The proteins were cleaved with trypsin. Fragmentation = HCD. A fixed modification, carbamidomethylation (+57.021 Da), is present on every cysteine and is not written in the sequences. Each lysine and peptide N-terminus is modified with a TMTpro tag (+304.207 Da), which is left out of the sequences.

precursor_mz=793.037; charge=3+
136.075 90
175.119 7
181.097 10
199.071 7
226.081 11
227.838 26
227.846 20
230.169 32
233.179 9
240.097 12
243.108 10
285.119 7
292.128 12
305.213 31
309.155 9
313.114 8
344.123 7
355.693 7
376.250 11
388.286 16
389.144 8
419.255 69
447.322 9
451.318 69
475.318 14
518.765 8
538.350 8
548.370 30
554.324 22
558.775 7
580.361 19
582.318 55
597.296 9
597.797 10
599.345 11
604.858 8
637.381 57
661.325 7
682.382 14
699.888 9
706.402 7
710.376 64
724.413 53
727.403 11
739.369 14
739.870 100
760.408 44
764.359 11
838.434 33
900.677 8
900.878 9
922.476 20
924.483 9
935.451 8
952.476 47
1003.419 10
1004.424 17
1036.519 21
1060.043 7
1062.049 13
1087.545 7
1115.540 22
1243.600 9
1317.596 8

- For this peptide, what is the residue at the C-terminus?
  Lysine, written K.

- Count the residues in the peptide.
  Number of residues: 14.

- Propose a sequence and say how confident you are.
  1. NYQQNYQNS[Phospho]ESGEK	95%

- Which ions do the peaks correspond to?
  y1 = 451.318; y2 = 580.361; y3 = 637.381; y4 = 724.413; b1 = 419.255; b2 = 582.318; b3 = 710.376; b4 = 838.434; b5 = 952.476; b6 = 1115.540; b7 = 1243.600; y4-H2O = 706.402; y6-H3PO4 = 922.476; y6-NH3 = 1003.419; y7-H3PO4 = 1036.519; y7-H3PO4 2+ = 518.765; b5-NH3 = 935.451; a2 = 554.324; a3 = 682.382; a5 = 924.483; a6 = 1087.545; int. QN = 243.108; int. YQ = 292.128; Y immonium = 136.075; whole tag = 305.213

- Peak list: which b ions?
  b1, b2, b3, b4, b5, b6 and b7.

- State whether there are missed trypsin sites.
  The peptide contains none.